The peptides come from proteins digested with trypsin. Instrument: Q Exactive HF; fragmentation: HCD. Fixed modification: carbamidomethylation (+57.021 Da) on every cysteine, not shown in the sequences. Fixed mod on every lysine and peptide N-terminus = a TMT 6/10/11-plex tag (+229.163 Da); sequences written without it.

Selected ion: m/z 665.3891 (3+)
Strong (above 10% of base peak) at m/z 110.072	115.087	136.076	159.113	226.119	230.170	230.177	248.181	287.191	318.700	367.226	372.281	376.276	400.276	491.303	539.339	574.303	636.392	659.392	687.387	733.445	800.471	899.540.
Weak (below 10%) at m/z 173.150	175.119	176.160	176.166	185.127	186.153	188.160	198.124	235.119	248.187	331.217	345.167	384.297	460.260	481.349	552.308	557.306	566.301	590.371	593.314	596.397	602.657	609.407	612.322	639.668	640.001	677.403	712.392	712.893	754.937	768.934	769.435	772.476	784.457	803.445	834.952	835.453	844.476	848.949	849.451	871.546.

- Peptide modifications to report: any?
  No, none to report.

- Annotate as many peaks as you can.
  immonium H at 110.072, immonium Y at 136.076, int PQ-CO at 198.124, int PQ at 226.119, tag ion at 230.170, int HP at 235.119, y3²⁺ at 318.700, b1 at 331.217, y4²⁺ at 367.226, y1 at 376.276, b2 at 460.260, y2 at 539.339, b4 at 574.303, y3 at 636.392, a5 at 659.392, b5 at 687.387, y4 at 733.445, a6 at 772.476, b6 at 800.471, y5-NH3 at 844.476, a7 at 871.546, b7 at 899.540

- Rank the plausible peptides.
  TEGGILVHPQPPYK (very strong, 99%)

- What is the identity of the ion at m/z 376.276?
  At m/z 376.276 the ion is y1, which denotes the last residue (K), charge 1+.

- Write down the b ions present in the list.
  b1, b2, b4, b5, b6 and b7.